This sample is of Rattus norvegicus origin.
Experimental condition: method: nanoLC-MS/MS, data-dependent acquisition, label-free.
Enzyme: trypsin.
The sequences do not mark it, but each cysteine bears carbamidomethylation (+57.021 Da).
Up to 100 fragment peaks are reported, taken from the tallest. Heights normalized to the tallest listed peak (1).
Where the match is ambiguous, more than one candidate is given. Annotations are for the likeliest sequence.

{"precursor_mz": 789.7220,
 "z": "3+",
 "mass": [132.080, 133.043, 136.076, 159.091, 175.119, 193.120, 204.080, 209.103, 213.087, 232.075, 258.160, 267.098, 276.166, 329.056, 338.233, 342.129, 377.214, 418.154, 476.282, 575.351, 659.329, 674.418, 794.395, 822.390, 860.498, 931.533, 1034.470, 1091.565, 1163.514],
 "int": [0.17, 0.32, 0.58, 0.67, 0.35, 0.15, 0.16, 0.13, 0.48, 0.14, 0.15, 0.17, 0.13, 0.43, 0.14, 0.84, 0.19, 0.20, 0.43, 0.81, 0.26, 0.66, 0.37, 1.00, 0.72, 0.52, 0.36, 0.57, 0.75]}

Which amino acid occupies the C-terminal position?
R, arginine.

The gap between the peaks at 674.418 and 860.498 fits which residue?
A residue mass of 186.079, that of tryptophan (W), matches the observed gap of 186.080.

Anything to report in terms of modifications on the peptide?
No, none.

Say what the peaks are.
y1 at 175.119, y2 at 276.166, y3 at 377.214, y4 at 476.282, y5 at 575.351, y6 at 674.418, y7 at 860.498, y8 at 931.533, y9 at 1091.565, b5 at 659.329, b6 at 822.390, b8 at 1034.470, b9 at 1163.514, a6 at 794.395, int. CA-CO at 204.080, int. PD at 213.087, int. CA at 232.075, int. PDE at 342.129, int. CAW at 418.154, imm C(cam) at 133.043, imm Y at 136.076, imm W at 159.091

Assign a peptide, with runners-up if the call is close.
#1 RICQTYPDEICAWVVVTTR [0.99]

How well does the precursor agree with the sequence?
The calculated m/z comes out at 789.7243, for an error of -2.9 ppm.